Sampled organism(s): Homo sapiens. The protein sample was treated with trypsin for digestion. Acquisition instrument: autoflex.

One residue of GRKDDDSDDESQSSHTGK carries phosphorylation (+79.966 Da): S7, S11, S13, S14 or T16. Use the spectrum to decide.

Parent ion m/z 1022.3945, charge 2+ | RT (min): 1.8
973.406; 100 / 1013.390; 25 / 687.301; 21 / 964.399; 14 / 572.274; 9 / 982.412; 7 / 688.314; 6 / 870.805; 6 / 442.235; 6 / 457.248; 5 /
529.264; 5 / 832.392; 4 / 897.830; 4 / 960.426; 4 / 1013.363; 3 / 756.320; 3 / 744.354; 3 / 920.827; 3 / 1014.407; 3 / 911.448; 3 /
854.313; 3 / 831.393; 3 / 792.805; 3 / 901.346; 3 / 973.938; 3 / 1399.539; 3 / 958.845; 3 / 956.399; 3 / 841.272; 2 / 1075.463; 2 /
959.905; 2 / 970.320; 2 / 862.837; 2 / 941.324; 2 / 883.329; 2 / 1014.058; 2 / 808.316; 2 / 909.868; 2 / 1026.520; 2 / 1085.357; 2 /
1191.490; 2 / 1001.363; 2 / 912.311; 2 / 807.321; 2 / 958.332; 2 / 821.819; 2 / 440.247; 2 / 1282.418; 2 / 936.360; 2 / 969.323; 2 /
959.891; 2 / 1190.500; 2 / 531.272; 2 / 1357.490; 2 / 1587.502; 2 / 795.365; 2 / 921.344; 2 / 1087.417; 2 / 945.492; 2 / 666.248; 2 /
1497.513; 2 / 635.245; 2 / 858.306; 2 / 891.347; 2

What is seen for y8 at 831.393, b7 at 854.313 and y9 at 960.426 fits S7 and does not fit S11. The evidence from y7 at 744.354, b7 at 854.313 and y9 at 960.426 fits S7 and not S13. The signal assigned to y5 at 529.264, y7 at 744.354 and y9 at 960.426 is compatible with S7 and not with S14. The site of modification is S7; the peptide is GRKDDDS[Phospho]DDESQSSHTGK.

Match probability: 0.99
Fragment ions: 442.24 -> y4; 529.26 -> y5; 744.35 -> y7; 831.39 -> y8; 960.43 -> y9; 1075.46 -> y10; 1190.50 -> y11; 1357.49 -> y12; 1587.50 -> y14; 457.25 -> b4; 572.27 -> b5; 687.30 -> b6; 854.31 -> b7; 969.32 -> b8; 920.83 -> b16++; 756.32 -> b7-H3PO4; 1282.42 -> b11-H2O; 1497.51 -> b13-H2O; 912.31 -> b16-NH3++; 941.32 -> a8; 973.41 -> precursor-H3PO4++; 1013.39 -> precursor-H2O++